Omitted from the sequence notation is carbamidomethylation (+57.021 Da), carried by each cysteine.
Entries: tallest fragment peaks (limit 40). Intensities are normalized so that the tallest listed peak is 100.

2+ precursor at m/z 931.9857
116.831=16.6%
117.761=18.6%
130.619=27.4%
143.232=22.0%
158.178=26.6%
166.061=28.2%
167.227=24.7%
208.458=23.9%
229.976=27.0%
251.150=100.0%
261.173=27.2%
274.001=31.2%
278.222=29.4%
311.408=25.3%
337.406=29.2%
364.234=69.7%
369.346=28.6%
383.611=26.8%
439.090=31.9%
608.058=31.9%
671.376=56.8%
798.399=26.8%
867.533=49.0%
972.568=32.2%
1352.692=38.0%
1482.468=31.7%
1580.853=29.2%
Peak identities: y(12)+ = 1352.692; b(2)+ +IH = 251.150; b(3)+ +I = 364.234; y(14)-NH3++ = 798.399
Suggested sequence: IHIFYTTDKDGKAPEK (confidence 60%) / none of these (confidence 40%)

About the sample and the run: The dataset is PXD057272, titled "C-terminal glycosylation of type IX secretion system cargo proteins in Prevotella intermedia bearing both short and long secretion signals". The sample was sourced from Prevotella intermedia ATCC 25611 = DSM 20706. Conditions of this sample: strain: ATCC 25611; medium: brain-heart infusion and tryptic soy broth with hemin, vitamin K and cysteine; time: 24 h growth. Protease used: trypsin. Instrument of acquisition: Orbitrap Fusion Lumos.